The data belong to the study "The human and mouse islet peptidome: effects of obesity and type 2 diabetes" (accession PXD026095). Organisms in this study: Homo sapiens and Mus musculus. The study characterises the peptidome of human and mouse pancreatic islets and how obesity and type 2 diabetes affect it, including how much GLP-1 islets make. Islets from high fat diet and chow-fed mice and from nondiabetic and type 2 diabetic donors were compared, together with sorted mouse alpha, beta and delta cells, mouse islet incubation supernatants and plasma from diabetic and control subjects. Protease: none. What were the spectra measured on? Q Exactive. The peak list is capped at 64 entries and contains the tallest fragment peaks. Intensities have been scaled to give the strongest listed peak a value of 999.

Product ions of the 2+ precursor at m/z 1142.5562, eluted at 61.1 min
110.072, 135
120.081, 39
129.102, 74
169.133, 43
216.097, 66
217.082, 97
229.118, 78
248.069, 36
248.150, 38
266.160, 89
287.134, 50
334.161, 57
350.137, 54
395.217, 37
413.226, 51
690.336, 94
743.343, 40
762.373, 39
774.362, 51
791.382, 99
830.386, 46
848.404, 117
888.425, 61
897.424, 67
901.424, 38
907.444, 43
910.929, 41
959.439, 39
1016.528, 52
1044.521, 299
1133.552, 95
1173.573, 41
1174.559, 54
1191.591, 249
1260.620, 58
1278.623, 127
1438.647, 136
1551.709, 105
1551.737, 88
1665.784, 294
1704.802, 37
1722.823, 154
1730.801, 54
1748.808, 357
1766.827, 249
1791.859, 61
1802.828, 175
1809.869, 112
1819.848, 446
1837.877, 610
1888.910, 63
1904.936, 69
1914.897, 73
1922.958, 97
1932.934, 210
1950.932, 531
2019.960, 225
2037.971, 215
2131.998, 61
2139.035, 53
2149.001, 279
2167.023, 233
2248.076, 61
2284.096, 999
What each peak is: {"y(3)+": 334.161, "b(2)+": 266.160, "b(3)+": 413.226, "b(5)+": 690.336, "b(6)+": 791.382, "b(7)+": 848.404, "b(9)+": 1044.521, "b(10)+": 1191.591, "b(11)+": 1278.623, "b(12)+": 1438.647, "b(13)+": 1551.737, "b(14)+": 1665.784, "b(15)+": 1766.827, "b(16)+": 1837.877, "b(17)+": 1950.932, "b(18)+": 2037.971, "b(19)+": 2167.023, "y(2)-H2O+": 229.118, "b(2)-H2O+": 248.150, "b(3)-H2O+": 395.217, "b(6)-NH3+": 774.362, "b(7)-H2O+": 830.386, "b(10)-H2O+": 1173.573, "b(10)-NH3+": 1174.559, "b(11)-H2O+": 1260.620, "b(15)-H2O+": 1748.808, "b(16)-H2O+": 1819.848, "b(16)-NH3++": 910.929, "b(17)-H2O+": 1932.934, "b(18)-H2O+": 2019.960, "b(19)-H2O+": 2149.001, "a(9)+": 1016.528, "a(16)+": 1809.869, "a(17)+": 1922.958, "a(19)+": 2139.035, "parent-H2O++": 1133.552, "parent+": 2284.096, "internal NT": 216.097, "internal SE": 217.082, "internal SC[Carbamidomethyl]": 248.069, "internal NTA": 287.134, "H immonium": 110.072, "F immonium": 120.081}
Peptide matches:
- HKFYNTGPVFSC[Carbamidomethyl]LNTALSEV | almost certain, 98%
Formula: C103H154N26O31S | Precursor mass error: -0.7 ppm | Bonds covered: 16 of 19 | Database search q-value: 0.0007 | Taxon: Mus musculus | Precursor neutral mass: 2283.098 Da | Order not shown by the fragments: H1-K2, Y4-N5, P8-V9